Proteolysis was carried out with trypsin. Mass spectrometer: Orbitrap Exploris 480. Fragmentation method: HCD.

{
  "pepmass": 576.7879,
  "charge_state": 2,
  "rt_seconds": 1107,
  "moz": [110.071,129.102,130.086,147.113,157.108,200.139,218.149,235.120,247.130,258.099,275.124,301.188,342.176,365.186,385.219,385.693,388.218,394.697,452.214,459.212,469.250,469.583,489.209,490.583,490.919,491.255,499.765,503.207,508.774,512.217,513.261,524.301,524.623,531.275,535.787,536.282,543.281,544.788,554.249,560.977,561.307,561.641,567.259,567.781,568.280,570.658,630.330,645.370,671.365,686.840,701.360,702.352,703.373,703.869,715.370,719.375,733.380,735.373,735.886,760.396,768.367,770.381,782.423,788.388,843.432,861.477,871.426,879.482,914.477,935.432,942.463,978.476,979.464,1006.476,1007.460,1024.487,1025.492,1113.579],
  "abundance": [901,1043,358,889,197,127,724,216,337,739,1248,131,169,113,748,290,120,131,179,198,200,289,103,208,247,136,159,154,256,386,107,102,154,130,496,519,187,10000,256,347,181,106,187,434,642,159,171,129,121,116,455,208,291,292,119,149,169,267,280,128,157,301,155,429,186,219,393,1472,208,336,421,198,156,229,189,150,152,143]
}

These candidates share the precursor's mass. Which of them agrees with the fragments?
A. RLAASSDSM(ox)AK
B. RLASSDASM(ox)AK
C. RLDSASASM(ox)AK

(C)

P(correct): 99%
Assignments:
mz,ion
147.11,y1
218.15,y2
365.19,y3
452.21,y4
768.37,y8
385.22,b3
543.28,b5
630.33,b6
701.36,b7
788.39,b8
394.70,b8²⁺
935.43,b9
1006.48,b10
129.10,y1-H2O
130.09,y1-NH3
200.14,y2-H2O
301.19,y3-CH4SO
388.22,y4-CH4SO
342.18,b7-H2O²⁺
770.38,b8-H2O
385.69,b8-H2O²⁺
871.43,b9-CH4SO
459.21,b9-H2O²⁺
942.46,b10-CH4SO
760.40,a8
544.79,prec-CH4SO²⁺
567.78,prec-H2O²⁺
568.28,prec-NH3²⁺